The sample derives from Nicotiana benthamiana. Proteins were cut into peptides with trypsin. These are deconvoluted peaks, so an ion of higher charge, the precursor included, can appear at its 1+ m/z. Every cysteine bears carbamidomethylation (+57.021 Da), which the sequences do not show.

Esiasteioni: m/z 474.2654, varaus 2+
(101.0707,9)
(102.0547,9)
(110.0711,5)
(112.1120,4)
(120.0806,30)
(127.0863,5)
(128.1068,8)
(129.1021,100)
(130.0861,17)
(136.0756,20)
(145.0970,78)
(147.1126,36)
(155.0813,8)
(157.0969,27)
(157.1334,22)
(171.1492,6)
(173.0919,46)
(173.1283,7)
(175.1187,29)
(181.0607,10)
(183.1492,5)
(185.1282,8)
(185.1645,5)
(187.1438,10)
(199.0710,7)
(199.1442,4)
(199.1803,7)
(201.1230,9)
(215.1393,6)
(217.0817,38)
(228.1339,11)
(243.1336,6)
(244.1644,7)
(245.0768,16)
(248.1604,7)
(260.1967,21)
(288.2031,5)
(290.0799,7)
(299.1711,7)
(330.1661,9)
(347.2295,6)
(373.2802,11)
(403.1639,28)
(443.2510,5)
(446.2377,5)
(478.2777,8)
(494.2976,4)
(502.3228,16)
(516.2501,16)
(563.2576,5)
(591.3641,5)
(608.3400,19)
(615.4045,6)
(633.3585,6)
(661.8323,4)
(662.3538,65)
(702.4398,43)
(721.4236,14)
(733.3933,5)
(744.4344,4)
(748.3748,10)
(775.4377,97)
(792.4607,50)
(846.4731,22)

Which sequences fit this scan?
TAICEILK
How sure: firm

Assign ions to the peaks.
y1 (147.1126) | y2 (260.1967) | y3 (373.2802) | y4 (502.3228) | y5 (662.3538) | y6 (775.4377) | y7 (846.4731) | b2 (173.0919) | y1-H2O (129.1021) | y1-NH3 (130.0861) | b2-H2O (155.0813) | a2 (145.0970) | internal ICE (403.1639) | internal ICEI (516.2501) | imm(E) (102.0547)

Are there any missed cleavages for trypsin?
No.

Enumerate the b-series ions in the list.
b2.

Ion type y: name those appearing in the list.
y1, y2, y3, y4, y5, y6 and y7.

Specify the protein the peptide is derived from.
DNA ligase 1-like isoform X1 (LOC104237033, A0A1U7XEV4, Nicotiana sylvestris), residues 524 to 531; it is shared, with other genes numbering 1.